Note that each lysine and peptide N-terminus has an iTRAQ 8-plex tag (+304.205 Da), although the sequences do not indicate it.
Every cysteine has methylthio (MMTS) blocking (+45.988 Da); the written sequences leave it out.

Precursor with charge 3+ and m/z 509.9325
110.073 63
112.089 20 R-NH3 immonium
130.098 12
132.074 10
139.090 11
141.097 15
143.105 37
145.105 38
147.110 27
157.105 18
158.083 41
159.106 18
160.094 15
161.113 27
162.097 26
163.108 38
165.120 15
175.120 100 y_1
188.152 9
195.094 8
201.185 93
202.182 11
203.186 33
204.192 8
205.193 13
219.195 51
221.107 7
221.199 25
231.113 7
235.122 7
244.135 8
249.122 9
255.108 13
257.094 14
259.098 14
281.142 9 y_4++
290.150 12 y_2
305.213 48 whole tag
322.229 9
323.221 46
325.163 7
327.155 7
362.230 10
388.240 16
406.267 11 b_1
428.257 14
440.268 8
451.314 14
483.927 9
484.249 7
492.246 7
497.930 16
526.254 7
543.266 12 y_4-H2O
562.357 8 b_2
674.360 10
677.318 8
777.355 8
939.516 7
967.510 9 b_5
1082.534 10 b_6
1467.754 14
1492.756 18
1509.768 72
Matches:
1. TREFEDRDR (prob. 0.90)
Modified residues: only the fixed ones
Elemental formula: C56[13C]7H102N21[15N]O22
Calculated mass: 1526.7744 Da
Protein match: Core-binding factor subunit beta (CBFB, Q13951)
Organism: Homo sapiens
Observed mass: 1526.776 Da

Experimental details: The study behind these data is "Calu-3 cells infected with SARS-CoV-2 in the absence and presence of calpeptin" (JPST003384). Source organism: Homo sapiens. Conditions of this sample: strain: Calu-3; material: cells. The enzyme used for digestion was trypsin. Instrument: TripleTOF 5600.